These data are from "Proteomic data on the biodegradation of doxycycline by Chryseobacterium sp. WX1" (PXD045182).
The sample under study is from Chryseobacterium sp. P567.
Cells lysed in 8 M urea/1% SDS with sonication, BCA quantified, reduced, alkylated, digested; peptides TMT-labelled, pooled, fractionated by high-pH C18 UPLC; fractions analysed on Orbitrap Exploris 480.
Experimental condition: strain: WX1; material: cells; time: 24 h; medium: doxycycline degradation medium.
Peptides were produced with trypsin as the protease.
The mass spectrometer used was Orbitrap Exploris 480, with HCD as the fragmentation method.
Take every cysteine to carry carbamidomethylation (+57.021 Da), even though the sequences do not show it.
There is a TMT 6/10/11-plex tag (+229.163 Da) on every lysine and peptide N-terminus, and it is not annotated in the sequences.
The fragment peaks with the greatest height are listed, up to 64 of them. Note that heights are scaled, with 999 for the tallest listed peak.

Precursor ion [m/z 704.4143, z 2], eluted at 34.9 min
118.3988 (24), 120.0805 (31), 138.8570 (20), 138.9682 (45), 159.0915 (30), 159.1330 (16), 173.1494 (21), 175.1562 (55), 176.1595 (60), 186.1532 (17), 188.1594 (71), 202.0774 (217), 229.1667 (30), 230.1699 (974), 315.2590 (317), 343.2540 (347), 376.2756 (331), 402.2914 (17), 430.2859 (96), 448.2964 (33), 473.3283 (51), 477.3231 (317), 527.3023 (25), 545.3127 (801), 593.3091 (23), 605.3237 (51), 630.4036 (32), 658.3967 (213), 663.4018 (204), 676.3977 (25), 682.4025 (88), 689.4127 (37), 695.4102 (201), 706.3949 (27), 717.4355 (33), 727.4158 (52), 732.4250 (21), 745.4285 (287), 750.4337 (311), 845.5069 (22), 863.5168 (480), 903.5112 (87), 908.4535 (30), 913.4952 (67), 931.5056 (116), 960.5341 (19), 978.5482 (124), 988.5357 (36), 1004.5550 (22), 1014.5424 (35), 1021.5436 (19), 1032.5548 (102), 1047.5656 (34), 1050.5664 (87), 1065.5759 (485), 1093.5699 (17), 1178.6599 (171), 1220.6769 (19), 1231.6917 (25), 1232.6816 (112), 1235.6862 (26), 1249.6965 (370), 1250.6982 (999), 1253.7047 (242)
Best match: ISDLSWTK
Match probability: 0.99
Modified residues: only the fixed ones
Elemental formula: C59[13C]8H108N12[15N]2O18
Monoisotopic mass: 1406.8175 Da
Bonds covered: 7 of 7
Peptide ends: one end was not made by the enzyme
Fragment assignments: 376.2756 -> y1 +K; 477.3231 -> y2 +T; 663.4018 -> y3 +W; 750.4337 -> y4 +S; 863.5168 -> y5 +L; 978.5482 -> y6 +D; 1065.5759 -> y7 +S; 343.2540 -> b1 +I; 430.2859 -> b2 +S; 545.3127 -> b3 +D; 658.3967 -> b4 +L; 745.4285 -> b5 +S; 931.5056 -> b6 +W; 1032.5548 -> b7 +T; 732.4250 -> y4-H2O; 845.5069 -> y5-H2O; 960.5341 -> y6-H2O; 1047.5656 -> y7-H2O; 527.3023 -> b3-H2O; 727.4158 -> b5-H2O; 913.4952 -> b6-H2O; 1014.5424 -> b7-H2O; 315.2590 -> a1; 402.2914 -> a2; 630.4036 -> a4; 717.4355 -> a5; 903.5112 -> a6; 1004.5550 -> a7; 695.4102 -> prec-H2O(2+); 159.0915 -> Imm-W; 230.1699 -> intact tag